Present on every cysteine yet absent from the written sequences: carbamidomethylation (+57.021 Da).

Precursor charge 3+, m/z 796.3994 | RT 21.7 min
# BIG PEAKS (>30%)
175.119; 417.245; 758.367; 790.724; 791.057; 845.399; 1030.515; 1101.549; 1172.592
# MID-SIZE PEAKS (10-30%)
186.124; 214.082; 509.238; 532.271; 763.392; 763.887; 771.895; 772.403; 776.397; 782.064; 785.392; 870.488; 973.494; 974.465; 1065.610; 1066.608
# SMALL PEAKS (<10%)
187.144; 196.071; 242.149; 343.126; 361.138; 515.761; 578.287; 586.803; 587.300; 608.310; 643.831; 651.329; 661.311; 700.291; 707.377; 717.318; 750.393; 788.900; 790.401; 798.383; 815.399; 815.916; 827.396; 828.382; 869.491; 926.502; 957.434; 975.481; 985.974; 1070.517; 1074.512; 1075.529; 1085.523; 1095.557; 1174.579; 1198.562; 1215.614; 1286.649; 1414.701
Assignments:
- 175.119: y1
- 186.124: int GK
- 214.082: b2-H2O
- 242.149: int LQ
- 343.126: b3-H2O
- 361.138: b3
- 417.245: y3
- 515.761: y9^2
- 532.271: y4
- 578.287: y11-NH3^2
- 586.803: y11^2
- 587.300: y11^2 iso1
- 608.310: b10^2
- 643.831: b11^2
- 661.311: y5
- 700.291: b6-NH3
- 707.377: y13^2
- 717.318: b6
- 758.367: y6
- 763.392: b14-NH3^2
- 771.895: b14^2
- 772.403: b14^2 iso1
- 790.401: p-H2O^3
- 790.724: p-NH3^3
- 791.057: p-NH3^3 iso1
- 815.399: b15^2
- 827.396: b7-H2O
- 828.382: b7-NH3
- 845.399: b7
- 957.434: b8-NH3
- 973.494: y8
- 974.465: b8
- 985.974: b18^2
- 1030.515: y9
- 1070.517: b9-NH3
- 1101.549: y10
- 1172.592: y11
- 1198.562: b10-NH3
- 1215.614: b10
- 1286.649: b11
- 1414.701: b13
Top candidate: (+43.01)-STEEARKELQAAGKSPEDLER
Reliability: high
Modified residues: carbamylation on the N-terminus | Molecular formula: C97H163N31O39 | Calculated mass: 2386.1724 Da | Share of listed intensity explained: 80% | Backbone bonds with an ion: 14 of 20 | Order not fixed by the main ion series: S1-E3, E4-R6, L9-Q10, L19-E20

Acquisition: The sample under study is from Homo sapiens. Sample details: material: lung tissue; clinical group: lung squamous cell carcinoma tumor; method: label-free LC-MS/MS, Q Exactive, basic reversed-phase fractionation; fraction: bRPLC fraction 02. Digestion enzyme: trypsin. Ions fragmented via HCD.